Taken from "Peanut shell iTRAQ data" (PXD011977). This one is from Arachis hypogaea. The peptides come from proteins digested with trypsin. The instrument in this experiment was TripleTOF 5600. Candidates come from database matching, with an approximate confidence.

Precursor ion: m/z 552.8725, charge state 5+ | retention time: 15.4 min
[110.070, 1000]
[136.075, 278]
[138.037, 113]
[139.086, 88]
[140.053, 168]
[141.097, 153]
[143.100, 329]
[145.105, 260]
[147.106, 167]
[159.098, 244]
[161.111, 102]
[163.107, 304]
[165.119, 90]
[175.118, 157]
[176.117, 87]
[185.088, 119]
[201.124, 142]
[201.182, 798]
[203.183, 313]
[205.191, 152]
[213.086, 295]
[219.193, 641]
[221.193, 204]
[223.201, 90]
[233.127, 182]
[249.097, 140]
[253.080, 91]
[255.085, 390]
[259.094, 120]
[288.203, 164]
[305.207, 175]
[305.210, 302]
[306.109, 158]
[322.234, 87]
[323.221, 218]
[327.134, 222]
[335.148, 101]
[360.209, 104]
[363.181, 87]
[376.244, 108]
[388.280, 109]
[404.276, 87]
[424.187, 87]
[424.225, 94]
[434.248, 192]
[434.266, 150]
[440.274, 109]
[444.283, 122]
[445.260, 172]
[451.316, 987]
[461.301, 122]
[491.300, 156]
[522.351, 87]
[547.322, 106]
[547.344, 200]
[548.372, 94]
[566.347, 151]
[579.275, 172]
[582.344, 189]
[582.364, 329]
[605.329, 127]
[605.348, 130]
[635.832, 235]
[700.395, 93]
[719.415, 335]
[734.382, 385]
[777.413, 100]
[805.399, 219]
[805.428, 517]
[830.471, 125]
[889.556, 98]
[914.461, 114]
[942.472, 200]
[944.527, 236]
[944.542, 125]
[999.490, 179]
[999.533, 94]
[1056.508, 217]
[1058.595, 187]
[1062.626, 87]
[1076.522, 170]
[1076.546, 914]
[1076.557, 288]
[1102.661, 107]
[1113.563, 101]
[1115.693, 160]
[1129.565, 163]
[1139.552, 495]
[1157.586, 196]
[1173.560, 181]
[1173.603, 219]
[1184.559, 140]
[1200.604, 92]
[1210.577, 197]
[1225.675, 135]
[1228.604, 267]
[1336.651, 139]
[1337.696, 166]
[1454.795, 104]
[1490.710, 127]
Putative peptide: [iTRAQ8plex]-WNEAHGGTAFDPDNPQHMK[iTRAQ8plex] [99%]
Monoisotopic mass: 2759.3336 Da
Precursor error: -2.7 ppm
Backbone bonds with an ion: 15 of 18
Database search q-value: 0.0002
Residues the ladder does not order: F10-D11, D13-N14, P15-Q16
Labelled peaks:
- 110.070: immonium H
- 360.209: y3++
- 363.181: internal PQH
- 424.187: internal PDNP
- 424.225: y8+++
- 451.316: y1
- 491.300: b1
- 579.275: b8++
- 582.364: y2
- 605.329: b2
- 635.832: y8++
- 719.415: y3
- 734.382: b3
- 805.428: b4
- 942.472: b5
- 944.527: y5
- 999.490: b6
- 1056.508: b7
- 1129.565: a8
- 1139.552: b8-H2O
- 1157.586: b8
- 1173.603: y7
- 1200.604: a9
- 1210.577: b9-H2O
- 1228.604: b9
- 1490.710: b11